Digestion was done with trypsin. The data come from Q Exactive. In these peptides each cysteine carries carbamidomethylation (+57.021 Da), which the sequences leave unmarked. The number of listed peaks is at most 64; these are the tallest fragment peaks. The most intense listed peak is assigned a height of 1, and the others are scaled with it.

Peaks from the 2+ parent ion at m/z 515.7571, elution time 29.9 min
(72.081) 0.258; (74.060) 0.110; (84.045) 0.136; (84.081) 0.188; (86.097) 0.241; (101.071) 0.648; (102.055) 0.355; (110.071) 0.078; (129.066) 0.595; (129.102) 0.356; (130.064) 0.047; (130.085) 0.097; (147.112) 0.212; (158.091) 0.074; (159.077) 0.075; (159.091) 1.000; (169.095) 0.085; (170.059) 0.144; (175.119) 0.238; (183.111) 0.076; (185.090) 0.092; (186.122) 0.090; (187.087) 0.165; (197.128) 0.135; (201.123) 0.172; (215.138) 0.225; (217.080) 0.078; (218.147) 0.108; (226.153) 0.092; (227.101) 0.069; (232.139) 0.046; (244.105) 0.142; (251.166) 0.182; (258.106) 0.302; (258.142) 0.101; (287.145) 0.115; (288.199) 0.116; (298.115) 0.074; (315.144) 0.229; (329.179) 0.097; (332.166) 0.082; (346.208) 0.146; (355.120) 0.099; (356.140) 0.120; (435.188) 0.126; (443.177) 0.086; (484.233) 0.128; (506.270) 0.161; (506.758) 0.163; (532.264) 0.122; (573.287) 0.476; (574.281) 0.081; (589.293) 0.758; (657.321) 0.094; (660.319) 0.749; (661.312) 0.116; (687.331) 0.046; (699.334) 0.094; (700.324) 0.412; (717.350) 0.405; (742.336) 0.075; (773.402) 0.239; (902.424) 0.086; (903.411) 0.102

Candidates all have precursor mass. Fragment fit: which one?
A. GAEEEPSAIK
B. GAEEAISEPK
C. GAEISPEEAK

The answer is C. Count the b and y ions that match: 4 for A, 4 for B and 8 for C.

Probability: 99%
Peak labels: 147.11 [y(1)] | 218.15 [y(2)] | 573.29 [y(5)] | 287.15 [y(5) 2+] | 660.32 [y(6)] | 773.40 [y(7)] | 129.07 [b(2)] | 258.11 [b(3)] | 129.10 [y(1)-H2O] | 130.09 [y(1)-NH3] | 201.12 [y(2)-NH3] | 329.18 [y(3)-H2O] | 101.07 [a(2)] | 443.18 [internal SPEE] | 84.05 [E-H2O immonium] | 84.08 [K-NH3 immonium] | 86.10 [L/I immonium] | 102.06 [E immonium]